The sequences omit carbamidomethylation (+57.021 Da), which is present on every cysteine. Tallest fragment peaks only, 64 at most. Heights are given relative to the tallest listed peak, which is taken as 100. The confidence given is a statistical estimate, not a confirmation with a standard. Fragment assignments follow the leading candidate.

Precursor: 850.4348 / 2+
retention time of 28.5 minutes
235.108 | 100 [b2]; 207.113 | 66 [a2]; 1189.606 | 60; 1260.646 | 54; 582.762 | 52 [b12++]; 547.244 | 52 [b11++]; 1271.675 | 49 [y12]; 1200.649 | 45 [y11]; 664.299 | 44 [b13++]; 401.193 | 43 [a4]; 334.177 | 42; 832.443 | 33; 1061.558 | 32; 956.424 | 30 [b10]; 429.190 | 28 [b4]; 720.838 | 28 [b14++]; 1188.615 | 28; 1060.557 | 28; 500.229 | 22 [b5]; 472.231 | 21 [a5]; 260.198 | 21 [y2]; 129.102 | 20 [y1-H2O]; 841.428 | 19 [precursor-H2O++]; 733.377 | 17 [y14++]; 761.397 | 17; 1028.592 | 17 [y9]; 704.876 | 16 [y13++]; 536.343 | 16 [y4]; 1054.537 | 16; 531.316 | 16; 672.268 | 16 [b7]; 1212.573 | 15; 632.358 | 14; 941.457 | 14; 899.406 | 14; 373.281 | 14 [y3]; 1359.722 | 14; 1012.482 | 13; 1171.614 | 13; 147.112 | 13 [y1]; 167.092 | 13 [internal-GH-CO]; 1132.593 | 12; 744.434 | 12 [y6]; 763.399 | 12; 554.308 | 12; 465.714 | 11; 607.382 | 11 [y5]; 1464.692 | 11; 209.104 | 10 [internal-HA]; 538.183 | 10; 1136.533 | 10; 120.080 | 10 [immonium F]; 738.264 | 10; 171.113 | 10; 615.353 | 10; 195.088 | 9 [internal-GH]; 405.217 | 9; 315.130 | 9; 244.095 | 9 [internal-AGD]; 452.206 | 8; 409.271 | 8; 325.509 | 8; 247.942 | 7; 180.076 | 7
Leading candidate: SFGHAGDGNLHAYILK
Match probability: 0.99
Precursor mass error: +4.3 ppm
Backbone bonds with an ion: 11 of 15
Protein match: Glycolate oxidase, subunit GlcD (ANACAC_01353, B0MCR1)
Species: Anaerostipes caccae
Residues the ladder does not order: S1-F2, G6-D7, G8-L10

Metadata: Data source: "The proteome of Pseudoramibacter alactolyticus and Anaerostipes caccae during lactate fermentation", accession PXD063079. The study's record names Anaerostipes caccae and Pseudoramibacter alactolyticus. Sample details: material: cells; time: mid-exponential phase. Proteolysis was carried out with trypsin. The instrument in this experiment was Q Exactive; ions were fragmented by HCD.